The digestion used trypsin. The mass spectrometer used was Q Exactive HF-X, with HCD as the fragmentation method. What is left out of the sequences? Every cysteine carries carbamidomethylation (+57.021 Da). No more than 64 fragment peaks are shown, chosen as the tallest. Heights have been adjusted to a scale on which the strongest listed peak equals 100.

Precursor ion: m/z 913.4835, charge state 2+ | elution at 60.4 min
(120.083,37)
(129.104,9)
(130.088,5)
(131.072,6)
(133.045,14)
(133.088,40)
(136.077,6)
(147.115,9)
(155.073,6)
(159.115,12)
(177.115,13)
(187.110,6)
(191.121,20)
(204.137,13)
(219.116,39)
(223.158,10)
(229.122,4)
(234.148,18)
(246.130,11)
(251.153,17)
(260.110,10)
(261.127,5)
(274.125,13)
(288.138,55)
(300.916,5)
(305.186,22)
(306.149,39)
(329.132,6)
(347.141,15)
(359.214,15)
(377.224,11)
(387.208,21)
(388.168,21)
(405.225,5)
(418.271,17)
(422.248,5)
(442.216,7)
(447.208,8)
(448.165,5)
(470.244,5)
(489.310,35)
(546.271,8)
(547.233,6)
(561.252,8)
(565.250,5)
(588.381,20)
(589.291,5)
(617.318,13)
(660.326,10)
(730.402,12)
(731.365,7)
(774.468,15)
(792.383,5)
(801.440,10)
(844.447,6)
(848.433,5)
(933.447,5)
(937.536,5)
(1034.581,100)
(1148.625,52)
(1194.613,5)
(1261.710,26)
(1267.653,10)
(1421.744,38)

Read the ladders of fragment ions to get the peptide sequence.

A neutral mass of 1824.952 Da follows from the precursor at m/z 913.4835 with charge 2+.

y fragments, read from the C-terminus, starting with one water and one proton (19.018):
y1 147.115: +128.097 = K
y2 234.148: +87.033 = S
y3 305.186: +71.038 = A
y4 418.271: +113.085 = L/I
y5 489.310: +71.039 = A
y6 588.381: +99.071 = V
y7 774.468: +186.087 = W
y9 1034.581: +260.113 = a gap that could be L/I + M(+15.99), or P + Y
y10 1148.625: +114.044 = N
y11 1261.710: +113.085 = L/I
y12 1421.744: +160.034 = C(+57.02)
From the last y ion to the intact peptide (MH+): 404.22 = an unread stretch

In the b series, reading runs from the N-terminus and begins at a proton (1.007):
b2 219.116: +218.109 = a gap that could be A + F
b3 306.149: +87.033 = S
b5 565.250: +259.101 = a gap that could be C(+57.02) + V, or M + Q
b7 792.383: +227.133 = a gap that could be A + R, or L/I + N, or Q + V

From b 306.149, y 1421.744 and the neutral mass: 99.07 = V

The steps fix [218.109]SVCLN[260.113]WVALASK, where a mass stands for residues that they leave open. Read L as L or I.

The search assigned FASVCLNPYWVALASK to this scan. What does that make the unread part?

218.109: FA, 218.106 by calculation
260.113: PY, 260.116 by calculation
Its calculated mass is 1824.923 Da, and the precursor gives 1824.952.

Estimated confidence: 99%
Peaks accounted for:
y1	147.115
y2	234.148
y3	305.186
y4	418.271
y5	489.310
y6	588.381
y7	774.468
y9	1034.581
y10	1148.625
y11	1261.710
y12	1421.744
b2	219.116
b3	306.149
b5	565.250
b7	792.383
y1-H2O	129.104
y1-NH3	130.088
b3-H2O	288.138
b4-H2O	387.208
b6-H2O	660.326
a2	191.121
SV-CO internal	159.115
SV internal	187.110
CL-CO internal	246.130
VC internal	260.110
PY internal	261.127
CL internal	274.125
SVC-H2O internal	329.132
SVC internal	347.141
CLN internal	388.168
PYW internal	447.208
NPYW internal	561.252
PYWVA internal	617.318
PYWVAL internal	730.402
imm. F	120.083
imm. C(cam)	133.045
imm. Y	136.077